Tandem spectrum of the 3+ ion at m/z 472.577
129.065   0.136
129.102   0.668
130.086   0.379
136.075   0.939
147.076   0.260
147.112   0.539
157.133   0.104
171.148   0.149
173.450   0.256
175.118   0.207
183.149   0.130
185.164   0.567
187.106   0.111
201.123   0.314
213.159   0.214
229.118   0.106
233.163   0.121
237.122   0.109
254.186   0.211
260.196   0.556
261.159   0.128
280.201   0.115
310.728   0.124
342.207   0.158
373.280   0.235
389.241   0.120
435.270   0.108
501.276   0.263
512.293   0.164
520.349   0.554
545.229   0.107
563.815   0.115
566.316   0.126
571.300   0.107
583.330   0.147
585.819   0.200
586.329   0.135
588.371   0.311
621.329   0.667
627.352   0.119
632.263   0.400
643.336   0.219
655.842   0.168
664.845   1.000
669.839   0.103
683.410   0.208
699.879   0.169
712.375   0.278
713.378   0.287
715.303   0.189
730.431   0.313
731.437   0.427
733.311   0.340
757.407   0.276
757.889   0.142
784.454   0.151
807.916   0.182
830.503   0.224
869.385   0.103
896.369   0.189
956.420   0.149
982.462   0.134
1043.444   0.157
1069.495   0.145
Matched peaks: 147.112 is y1, 260.196 is y2, 373.280 is y3, 520.349 is y4, 683.410 is y5, 342.207 is y5^2, 784.454 is y6, 563.815 is y9^2, 621.329 is y10^2, 664.845 is y11^2, 632.263 is b6, 733.311 is b7, 896.369 is b8, 1043.444 is b9, 129.102 is y1-18, 130.086 is y1-17, 655.842 is y11-18^2, 715.303 is b7-18, 147.076 is a2, 233.163 is internal FI-28, 261.159 is internal FI, 136.075 is immonium Y
Assignment: SSDRADTYFILK (secure, 99%)
Mods: none
Formula: C63H98N16O21
Monoisotopic mass: 1414.7092 Da
Explained intensity: 51%
Cleavages seen: 9 of 11
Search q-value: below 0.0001
From protein: Alpha-1,4 glucan phosphorylase (glgP, C0D3N1)
Location: 747-758
Precursor neutral mass: 1414.709 Da
Residues whose order the peaks leave open: R4-D6

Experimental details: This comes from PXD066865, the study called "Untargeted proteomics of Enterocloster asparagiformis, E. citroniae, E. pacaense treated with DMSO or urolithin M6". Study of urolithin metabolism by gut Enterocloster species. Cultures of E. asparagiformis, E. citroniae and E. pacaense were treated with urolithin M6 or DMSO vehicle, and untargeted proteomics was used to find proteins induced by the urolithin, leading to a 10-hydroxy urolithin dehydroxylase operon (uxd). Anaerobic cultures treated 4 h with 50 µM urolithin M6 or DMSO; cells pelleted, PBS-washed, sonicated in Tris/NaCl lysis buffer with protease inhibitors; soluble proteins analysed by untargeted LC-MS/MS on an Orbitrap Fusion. Conditions of this sample: material: cell lysate; treatment: vehicle (DMSO); time: 4 h. The enzyme used for digestion was trypsin. The mass spectrometer used for acquisition was Orbitrap Fusion.